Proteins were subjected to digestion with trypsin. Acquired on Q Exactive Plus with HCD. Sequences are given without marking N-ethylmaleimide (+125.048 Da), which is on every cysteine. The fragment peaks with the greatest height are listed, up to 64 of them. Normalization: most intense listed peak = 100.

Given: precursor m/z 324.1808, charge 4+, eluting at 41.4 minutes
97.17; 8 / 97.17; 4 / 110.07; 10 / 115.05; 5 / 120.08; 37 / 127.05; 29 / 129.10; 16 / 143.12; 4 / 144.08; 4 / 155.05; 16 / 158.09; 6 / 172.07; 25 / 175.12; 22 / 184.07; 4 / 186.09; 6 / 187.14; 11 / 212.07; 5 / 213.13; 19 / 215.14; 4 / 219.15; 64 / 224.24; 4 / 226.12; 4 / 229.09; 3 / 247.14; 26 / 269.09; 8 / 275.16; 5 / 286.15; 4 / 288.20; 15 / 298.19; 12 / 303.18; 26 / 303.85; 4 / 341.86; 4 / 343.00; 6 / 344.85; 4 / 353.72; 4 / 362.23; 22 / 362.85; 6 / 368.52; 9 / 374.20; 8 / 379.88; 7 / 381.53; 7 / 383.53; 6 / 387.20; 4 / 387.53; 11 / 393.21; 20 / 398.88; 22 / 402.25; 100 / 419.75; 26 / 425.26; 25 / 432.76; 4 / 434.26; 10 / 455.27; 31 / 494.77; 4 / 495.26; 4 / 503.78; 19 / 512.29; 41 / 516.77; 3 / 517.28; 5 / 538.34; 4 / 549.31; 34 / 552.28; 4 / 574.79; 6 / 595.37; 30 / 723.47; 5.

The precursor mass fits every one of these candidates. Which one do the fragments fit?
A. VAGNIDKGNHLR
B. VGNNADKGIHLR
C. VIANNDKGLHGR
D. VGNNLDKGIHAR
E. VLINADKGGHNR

The answer is VGNNADKGIHLR, option B.

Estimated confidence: 0.99
Annotated peaks: imm H = 110.07, a2 = 129.10, y1-NH3 = 158.09, y1 = 175.12, y3++ = 213.13, y2 = 288.20, y5++ = 298.19, y8+++ = 303.85, y9+++ = 341.86, y6-NH3++ = 353.72, y6++ = 362.23, y10+++ = 379.88, y11+++ = 398.88, y7++ = 419.75, y3 = 425.26, y8++ = 455.27, y9-NH3++ = 503.78, y9++ = 512.29, y4 = 538.34, y5 = 595.37, y6 = 723.47